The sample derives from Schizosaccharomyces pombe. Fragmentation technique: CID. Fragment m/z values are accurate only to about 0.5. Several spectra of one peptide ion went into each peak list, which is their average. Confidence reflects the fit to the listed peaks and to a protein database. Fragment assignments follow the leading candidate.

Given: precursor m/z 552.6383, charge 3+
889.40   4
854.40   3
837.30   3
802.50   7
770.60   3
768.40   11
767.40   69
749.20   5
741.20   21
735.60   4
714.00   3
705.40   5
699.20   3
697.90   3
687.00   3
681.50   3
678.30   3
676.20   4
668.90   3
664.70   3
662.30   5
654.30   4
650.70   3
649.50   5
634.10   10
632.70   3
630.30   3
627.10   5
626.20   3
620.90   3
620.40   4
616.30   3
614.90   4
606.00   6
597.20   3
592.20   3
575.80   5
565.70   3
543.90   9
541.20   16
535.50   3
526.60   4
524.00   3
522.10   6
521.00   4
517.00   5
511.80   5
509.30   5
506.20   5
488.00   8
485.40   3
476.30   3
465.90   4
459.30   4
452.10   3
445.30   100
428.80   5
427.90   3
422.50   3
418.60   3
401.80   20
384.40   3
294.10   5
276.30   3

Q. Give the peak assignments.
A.
294.10  y2 +FK
506.20  y4 +PD
634.10  y6 +GA
401.80  y8^2+ +PA
889.40  y9 +S
445.30  y9^2+
541.20  b5
654.30  b6 +L
767.40  b7 +I
854.40  b8 +S
768.40  b7 isotope

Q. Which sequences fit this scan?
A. ADLQILISPAGAPDFK - 0.99

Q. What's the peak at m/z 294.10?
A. m/z 294.10 represents y2, namely the last 2 residues (FK), charge 1+.

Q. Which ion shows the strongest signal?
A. The peak at m/z 445.30 is the ion y9^2+, which here means the last 9 residues (SPAGAPDFK), charge 2+.